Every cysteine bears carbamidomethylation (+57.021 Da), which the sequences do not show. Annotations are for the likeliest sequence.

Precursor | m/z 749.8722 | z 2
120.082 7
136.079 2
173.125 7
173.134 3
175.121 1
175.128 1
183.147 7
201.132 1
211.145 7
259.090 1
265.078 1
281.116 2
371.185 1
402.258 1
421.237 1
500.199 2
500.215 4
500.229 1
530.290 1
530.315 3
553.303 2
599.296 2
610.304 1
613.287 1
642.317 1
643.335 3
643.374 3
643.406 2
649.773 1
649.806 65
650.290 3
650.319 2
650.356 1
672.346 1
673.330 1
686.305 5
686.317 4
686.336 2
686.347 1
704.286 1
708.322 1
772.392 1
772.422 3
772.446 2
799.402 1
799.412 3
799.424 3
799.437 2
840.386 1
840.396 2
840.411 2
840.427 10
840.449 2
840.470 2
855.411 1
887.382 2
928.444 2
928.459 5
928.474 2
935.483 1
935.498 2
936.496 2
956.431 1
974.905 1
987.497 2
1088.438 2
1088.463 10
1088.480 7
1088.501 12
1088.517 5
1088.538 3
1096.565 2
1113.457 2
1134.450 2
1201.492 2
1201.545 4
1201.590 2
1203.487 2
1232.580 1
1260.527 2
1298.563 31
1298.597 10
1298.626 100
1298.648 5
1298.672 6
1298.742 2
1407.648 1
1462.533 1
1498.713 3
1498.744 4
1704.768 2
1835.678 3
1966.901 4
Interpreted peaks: y1 175.121; y4 599.296; y5 686.317; y6 799.412; y7 928.459; y8 1088.480; y9 1201.545; y10 1298.626; y10^2+ 649.806; a2 173.125; precursor 1498.744; internal IP 211.145; internal PICE 500.215; immonium F 120.082
Top candidate: SIPICEISYNFR
How sure: firm, 99%
PTMs: only the fixed ones | Monoisotopic mass: 1497.7286 Da | Backbone bonds with an ion: 8 of 11 | Protein match: Late embryogenesis abundant protein Lea14-A (LEA14-A, P46518) | Location: 54-65 | Species: Gossypium hirsutum | Measured neutral mass: 1497.730 Da | Cleavage: one end was not made by the enzyme | Order not shown by the fragments: S1-I2, Y9-F11

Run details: organism=Gossypium hirsutum. Digested with trypsin. The measurements were made on TripleTOF 6600.